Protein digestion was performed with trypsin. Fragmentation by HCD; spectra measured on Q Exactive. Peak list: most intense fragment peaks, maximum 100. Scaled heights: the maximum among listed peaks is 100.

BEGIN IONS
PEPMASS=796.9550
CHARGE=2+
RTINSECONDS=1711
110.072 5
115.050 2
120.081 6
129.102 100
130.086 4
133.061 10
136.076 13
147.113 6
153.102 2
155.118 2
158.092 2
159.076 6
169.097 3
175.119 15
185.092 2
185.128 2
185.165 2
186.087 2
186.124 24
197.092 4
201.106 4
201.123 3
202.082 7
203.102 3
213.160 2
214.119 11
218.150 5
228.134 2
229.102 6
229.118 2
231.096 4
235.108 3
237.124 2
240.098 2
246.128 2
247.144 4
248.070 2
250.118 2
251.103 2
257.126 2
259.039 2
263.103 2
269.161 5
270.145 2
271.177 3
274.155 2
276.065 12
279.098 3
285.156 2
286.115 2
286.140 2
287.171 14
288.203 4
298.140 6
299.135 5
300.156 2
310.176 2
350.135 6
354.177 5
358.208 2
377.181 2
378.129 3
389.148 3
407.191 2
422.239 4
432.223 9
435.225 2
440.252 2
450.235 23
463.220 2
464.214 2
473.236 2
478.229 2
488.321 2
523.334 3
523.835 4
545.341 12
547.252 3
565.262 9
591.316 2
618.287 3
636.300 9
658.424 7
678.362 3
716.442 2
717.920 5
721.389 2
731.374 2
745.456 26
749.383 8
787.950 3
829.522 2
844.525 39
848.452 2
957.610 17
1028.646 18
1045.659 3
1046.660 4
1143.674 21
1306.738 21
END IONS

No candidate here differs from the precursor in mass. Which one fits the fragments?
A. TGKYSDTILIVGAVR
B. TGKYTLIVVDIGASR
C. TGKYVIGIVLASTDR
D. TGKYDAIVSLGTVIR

D, peptide TGKYDAIVSLGTVIR. Matches among the b and y ions: 8 for A, 7 for B, 8 for C and 19 for D.

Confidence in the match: 0.99
Assigned peaks: y1 +R 175.119, y2 +I 288.203, y4 +TV 488.321, y5 +G 545.341, y6 +L 658.424, y7 +S 745.456, y8 +V 844.525, y9 +I 957.610, y10 +A 1028.646, y11 +D 1143.674, y12 +Y 1306.738, y13++ +K 717.920, b2 +TG 159.076, b3 +K 287.171, b4 +Y 450.235, b5 +D 565.262, b6 +A 636.300, b7 +I 749.383, b8 +V 848.452, y1-NH3 158.092, y2-NH3 271.177, b3-H2O 269.161, b3-NH3 270.145, b4-H2O 432.223, b5-H2O 547.252, b6-H2O 618.287, b7-H2O 731.374, a4 422.239, a7 721.389, precursor-H2O++ 787.950, AI internal 185.128, IV-CO internal 185.165, GK internal 186.124, SL internal 201.123, IV internal 213.160, YD-CO internal 251.103, YD internal 279.098, DAI internal 300.156, YDA internal 350.135, KYD internal 407.191, YDAI internal 463.220, GKYD internal 464.214, KYDA internal 478.229, imm. Y 136.076